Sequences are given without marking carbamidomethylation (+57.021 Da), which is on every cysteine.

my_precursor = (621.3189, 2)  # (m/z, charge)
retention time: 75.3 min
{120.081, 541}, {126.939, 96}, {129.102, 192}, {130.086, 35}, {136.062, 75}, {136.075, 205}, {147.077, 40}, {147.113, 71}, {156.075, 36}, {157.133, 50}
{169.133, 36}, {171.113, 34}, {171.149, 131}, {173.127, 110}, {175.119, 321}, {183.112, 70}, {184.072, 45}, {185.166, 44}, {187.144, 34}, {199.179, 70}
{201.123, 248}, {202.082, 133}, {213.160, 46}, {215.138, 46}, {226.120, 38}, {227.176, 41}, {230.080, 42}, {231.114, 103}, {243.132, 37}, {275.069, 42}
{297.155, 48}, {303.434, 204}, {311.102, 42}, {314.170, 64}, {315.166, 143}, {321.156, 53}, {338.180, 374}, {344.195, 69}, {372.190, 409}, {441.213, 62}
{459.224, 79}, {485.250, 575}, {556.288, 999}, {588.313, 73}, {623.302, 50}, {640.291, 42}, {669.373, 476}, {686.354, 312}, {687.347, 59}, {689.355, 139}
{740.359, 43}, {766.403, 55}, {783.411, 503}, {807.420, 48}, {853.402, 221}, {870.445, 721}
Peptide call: (pyro)-QFLSNLAFYR
Match confidence: 0.99
Modifications: cyclisation to pyroglutamate on the N-terminus
Elemental formula: C60H84N14O15
Error: -0.7 ppm
Share of listed intensity explained: 75%
Bonds covered: 7 of 9
Observed mass: 1240.623 Da
Labelled peaks: 120.081 = imm. F, 136.075 = imm. Y, 173.127 = internal LS-CO, 175.119 = y1, 183.112 = internal LS-H2O, 184.072 = internal SN-H2O, 201.123 = internal LS, 202.082 = internal SN, 231.114 = a2, 297.155 = internal LSN-H2O, 315.166 = internal LSN, 321.156 = y2-NH3, 338.180 = y2, 344.195 = a3, 372.190 = b3, 441.213 = b4-H2O, 459.224 = b4, 485.250 = y3, 556.288 = y4, 669.373 = y5, 686.354 = b6, 740.359 = b7-NH3, 783.411 = y6, 870.445 = y7

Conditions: Cleaved with trypsin. Fragmentation technique: HCD.